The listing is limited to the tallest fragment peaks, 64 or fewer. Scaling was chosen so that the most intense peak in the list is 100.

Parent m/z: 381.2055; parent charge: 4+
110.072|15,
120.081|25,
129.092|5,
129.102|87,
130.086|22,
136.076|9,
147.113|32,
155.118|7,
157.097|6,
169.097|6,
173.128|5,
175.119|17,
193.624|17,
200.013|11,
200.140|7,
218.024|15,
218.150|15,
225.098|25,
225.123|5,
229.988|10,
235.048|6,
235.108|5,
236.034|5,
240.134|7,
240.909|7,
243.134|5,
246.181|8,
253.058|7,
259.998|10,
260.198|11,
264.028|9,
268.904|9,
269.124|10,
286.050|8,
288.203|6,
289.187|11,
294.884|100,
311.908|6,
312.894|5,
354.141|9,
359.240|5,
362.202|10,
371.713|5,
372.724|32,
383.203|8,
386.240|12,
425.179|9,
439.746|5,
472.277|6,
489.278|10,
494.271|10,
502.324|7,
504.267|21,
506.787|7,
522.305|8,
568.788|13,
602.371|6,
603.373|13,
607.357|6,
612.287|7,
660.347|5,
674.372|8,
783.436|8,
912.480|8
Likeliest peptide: SHEAAIRLEEPAAK
Estimated confidence: 0.99
Formula: C65H108N20O22 | Monoisotopic mass: 1520.7947 Da | Precursor error: -1.2 ppm | Intensity explained: 39% | Bond coverage: 10 of 13 | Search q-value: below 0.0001 | Protein: Rho GTPase-activating protein 92B (RhoGAP92B, Q9VDS5) | Position in protein: 159-172 | Species: Drosophila melanogaster | Neutral mass: 1520.793 Da
Marked peaks:
immonium H	110.07
y1-18	129.10
y1-17	130.09
y1	147.11
y4(2+)	193.62
y2-18	200.14
y2	218.15
b2	225.10
int PAA	240.13
y3	289.19
b3	354.14
b7(2+)	383.20
y4	386.24
b4	425.18
b8(2+)	439.75
b9(2+)	504.27
b10(2+)	568.79

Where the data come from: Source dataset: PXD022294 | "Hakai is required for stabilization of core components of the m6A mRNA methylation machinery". Sample: Drosophila melanogaster. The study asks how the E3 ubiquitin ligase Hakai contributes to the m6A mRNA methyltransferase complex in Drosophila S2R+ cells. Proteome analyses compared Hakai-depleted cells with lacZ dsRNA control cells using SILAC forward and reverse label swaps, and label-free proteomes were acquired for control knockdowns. Sample conditions: strain: S2R+; material: cells; genotype: control knockdown (lacZ dsRNA). Proteolysis: trypsin. Instrument: Q Exactive Plus; fragmentation: HCD.